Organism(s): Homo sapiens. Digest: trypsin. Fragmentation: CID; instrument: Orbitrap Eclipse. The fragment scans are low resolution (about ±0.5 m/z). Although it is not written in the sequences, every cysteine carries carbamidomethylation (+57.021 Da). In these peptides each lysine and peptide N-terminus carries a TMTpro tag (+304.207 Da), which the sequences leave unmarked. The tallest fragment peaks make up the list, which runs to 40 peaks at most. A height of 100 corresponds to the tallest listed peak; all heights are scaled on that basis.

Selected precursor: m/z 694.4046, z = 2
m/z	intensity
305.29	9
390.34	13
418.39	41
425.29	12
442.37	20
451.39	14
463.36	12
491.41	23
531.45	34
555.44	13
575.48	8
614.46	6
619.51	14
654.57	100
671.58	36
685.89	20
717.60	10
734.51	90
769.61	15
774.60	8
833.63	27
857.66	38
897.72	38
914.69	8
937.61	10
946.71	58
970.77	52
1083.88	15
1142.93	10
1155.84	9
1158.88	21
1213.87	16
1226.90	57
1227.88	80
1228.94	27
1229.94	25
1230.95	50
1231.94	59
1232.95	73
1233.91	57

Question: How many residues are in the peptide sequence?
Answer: It has 9 residues.

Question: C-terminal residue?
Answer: Arginine (R)

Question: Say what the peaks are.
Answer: 442.37 (y4+); 555.44 (y5+ +L); 654.57 (y6+ +V); 769.61 (y7+ +D); 897.72 (y8+ +Q); 491.41 (b1+ +W); 619.51 (b2+ +Q); 734.51 (b3+ +D); 833.63 (b4+ +V); 946.71 (b5+ +L); 1142.93 (b7+ +PV); 1213.87 (b8+ +A); 717.60 (b3-NH3+); 463.36 (a1+)

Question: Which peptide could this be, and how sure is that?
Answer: {"WQDVLPVAR": "confident, 99%"}

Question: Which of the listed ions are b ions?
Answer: b1, b2, b3, b4, b5, b7 and b8.